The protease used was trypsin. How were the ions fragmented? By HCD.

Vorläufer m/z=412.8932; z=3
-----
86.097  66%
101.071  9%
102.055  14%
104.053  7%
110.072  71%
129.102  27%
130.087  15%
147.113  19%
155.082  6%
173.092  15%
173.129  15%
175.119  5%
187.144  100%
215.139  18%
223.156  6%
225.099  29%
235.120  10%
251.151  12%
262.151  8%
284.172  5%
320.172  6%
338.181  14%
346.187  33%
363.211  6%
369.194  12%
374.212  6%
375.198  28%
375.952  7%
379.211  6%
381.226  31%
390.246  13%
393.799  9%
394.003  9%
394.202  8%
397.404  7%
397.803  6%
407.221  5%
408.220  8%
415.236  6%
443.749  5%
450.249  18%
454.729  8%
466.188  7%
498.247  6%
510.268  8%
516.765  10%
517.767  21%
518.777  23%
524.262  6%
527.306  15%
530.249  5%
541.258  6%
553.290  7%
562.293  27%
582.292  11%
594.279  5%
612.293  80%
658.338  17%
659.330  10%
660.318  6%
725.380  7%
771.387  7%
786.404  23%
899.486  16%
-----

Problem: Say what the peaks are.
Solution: 147.113 = y(1) | 390.246 = y(3) | 527.306 = y(4) | 786.404 = y(6) | 899.486 = y(7) | 450.249 = y(7)^2 | 518.777 = y(8)^2 | 346.187 = y(8)^3 | 562.293 = y(9)^2 | 375.198 = y(9)^3 | 338.181 = b(3) | 129.102 = y(1)-H2O | 130.087 = y(1)-NH3 | 510.268 = y(8)-NH3^2 | 553.290 = y(9)-H2O^2 | 320.172 = b(3)-H2O | 173.129 = a(2) | 407.221 = parent-NH3^3 | 379.211 = HLQ internal | 86.097 = immonium L/I | 101.071 = immonium Q | 104.053 = immonium M | 110.072 = immonium H

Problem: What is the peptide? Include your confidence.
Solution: LSHLQMHSRK (99%)